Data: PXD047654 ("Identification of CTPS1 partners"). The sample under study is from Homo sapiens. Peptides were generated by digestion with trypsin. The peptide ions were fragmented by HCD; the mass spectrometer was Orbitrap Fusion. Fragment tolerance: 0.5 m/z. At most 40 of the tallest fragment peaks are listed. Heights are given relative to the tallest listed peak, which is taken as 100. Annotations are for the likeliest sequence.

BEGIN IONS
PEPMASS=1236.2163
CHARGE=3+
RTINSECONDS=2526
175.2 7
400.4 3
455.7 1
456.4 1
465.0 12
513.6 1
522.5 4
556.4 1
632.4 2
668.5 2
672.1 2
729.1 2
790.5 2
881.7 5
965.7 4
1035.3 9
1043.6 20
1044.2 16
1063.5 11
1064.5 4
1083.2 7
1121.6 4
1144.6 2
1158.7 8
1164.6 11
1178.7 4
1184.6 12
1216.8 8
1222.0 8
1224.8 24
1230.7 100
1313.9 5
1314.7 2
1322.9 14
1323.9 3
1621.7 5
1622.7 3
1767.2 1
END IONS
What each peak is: 175.2 (y1), 556.4 (y4), 465.0 (y7^2), 522.5 (y8^2), 729.1 (y12^2), 1144.6 (y20^2), 1322.9 (y24^2), 1083.2 (y29^3), 1121.6 (y30^3), 1164.6 (y31^3), 1063.5 (b9), 1621.7 (b15), 1313.9 (y24-H2O^2), 1043.6 (y8 or y18^2), 1064.5 (b9 iso1), 1622.7 (b15 iso1)
Peptide call: TDEDRTVMDGGLESDGPNMTENGLEDESRPQRR, 90%
Molecular formula: C145H236N48O62S2
Monoisotopic mass: 3705.6231 Da
Error: +1.1 ppm
Bond coverage: 11 of 32
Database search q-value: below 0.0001
Protein: RNA-binding protein FXR2 (FXR2, P51116)
Location: 553-585
Measured neutral mass: 3705.627 Da
Residues the ladder does not order: T1-D2, R5-D9, G10-E13, S14-D15, G16-E21, N22-E25, E27-R29, P30-R32